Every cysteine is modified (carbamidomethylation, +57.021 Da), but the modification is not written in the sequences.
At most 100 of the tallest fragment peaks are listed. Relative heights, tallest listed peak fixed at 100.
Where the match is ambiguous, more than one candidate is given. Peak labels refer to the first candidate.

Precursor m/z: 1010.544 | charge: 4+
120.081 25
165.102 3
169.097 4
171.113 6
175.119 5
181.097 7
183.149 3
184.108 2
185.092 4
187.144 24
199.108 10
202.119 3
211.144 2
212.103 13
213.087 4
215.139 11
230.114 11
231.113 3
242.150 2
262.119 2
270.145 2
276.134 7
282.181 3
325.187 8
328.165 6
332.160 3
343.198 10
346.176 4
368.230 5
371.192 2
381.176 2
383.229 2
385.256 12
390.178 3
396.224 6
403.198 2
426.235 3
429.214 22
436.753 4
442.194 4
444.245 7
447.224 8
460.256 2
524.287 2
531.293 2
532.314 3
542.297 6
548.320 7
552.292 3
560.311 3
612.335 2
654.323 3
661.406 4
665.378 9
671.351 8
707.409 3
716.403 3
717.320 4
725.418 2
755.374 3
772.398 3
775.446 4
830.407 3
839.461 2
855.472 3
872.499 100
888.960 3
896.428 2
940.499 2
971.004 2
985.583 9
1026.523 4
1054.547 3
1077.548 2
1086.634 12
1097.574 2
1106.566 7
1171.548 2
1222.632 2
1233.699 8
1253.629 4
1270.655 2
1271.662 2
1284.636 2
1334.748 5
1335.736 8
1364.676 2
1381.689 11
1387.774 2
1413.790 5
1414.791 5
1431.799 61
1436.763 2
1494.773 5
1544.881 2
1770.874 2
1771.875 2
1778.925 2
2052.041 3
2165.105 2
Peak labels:
872.499: y7
1431.799: y12
120.081: F immonium
187.144: a2
212.103: internal PN
1086.634: y9
385.256: y3
230.114: internal QT
215.139: b2
343.198: b3
199.108: internal TP
985.583: y8
665.378: internal PLGFHL
447.224: internal PTFT
1233.699: y10
671.351: internal PALNFQ
325.187: b3-H2O
276.134: internal FQ
444.245: b4
181.097: internal TP-H2O
548.320: y4
171.113: internal LG
328.165: internal PTF-H2O
396.224: internal PALN
1414.791: y12-H2O M+1
1413.790: y12-H2O
1334.748: y11
368.230: y3-NH3
175.119: y1
436.753: y7²⁺
442.194: internal PSQE
169.097: internal PA
717.320: internal PSQEFQ
661.406: y5
775.446: y6
185.092: internal PS
346.176: internal PTF
426.235: b4-H2O
560.311: internal PTFTI
716.403: y12²⁺
855.472: y7-NH3
552.292: internal PLGFH
282.181: internal PAL
202.119: internal QT-CO
390.178: internal NFQ
183.149: internal PL-CO
707.409: b7-H2O
262.119: internal NF
242.150: internal IQ
725.418: b7
184.108: internal PN-CO
612.335: b6
1544.881: y13
839.461: b8
211.144: internal PL
383.229: internal TPAL
531.293: y4-NH3
270.145: internal TPA
Top hit: TIQTPALNFQPLGFHLPSQEFQIPTFTIPNLYPLR
Confidence: 99%
Other possibilities: none
PTMs: none
Molecular formula: C192H288N46O50
Calculated monoisotopic mass: 4038.1407 Da
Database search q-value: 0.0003
Observed mass: 4038.147 Da

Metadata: The enzyme used for digestion was trypsin. The measurements were made on Q Exactive.